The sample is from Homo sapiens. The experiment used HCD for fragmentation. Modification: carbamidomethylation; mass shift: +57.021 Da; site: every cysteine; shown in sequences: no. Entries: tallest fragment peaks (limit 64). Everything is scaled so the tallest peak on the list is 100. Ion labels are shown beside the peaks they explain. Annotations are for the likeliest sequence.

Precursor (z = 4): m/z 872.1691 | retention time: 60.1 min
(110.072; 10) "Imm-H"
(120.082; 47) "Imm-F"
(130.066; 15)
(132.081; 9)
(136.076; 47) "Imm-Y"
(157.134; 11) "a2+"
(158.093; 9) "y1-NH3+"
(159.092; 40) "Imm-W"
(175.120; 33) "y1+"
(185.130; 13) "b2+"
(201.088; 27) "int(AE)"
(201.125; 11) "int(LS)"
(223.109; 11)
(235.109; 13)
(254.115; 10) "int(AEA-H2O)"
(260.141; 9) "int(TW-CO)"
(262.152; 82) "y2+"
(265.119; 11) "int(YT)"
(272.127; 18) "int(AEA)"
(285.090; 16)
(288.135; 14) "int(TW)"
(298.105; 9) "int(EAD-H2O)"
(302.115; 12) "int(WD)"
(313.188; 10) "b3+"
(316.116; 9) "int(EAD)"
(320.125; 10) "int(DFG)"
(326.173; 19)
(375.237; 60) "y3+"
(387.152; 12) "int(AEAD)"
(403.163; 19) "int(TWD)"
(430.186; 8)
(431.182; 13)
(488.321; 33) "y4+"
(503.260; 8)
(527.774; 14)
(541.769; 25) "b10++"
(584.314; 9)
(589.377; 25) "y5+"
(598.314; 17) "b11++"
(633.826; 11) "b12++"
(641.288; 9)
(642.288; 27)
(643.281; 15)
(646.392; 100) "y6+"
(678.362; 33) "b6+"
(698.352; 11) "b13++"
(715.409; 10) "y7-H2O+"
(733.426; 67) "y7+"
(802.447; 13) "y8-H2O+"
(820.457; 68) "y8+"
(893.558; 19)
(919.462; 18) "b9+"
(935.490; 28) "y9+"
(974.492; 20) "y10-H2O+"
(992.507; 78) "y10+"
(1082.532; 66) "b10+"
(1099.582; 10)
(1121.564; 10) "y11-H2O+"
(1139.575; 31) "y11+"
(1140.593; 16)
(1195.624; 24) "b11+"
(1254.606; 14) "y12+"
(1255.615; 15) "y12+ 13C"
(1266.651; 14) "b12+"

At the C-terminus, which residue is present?
Arginine, symbol R.

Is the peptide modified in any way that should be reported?
Negative.

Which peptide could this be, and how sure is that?
- ALQLHDPSGYLAEADLSYTWDFGDSSGTLISR (0.99)

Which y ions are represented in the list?
y1, y2, y3, y4, y5, y6, y7, y8, y9, y10, y11 and y12.

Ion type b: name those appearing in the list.
b2, b3, b6, b9, b10, b11, b12 and b13.

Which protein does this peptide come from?
Melanocyte protein PMEL (PMEL, P40967), residues 241 to 272.

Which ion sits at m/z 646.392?
Ion y6+ is the peak at m/z 646.392: the last 6 residues (GTLISR), charge 1+.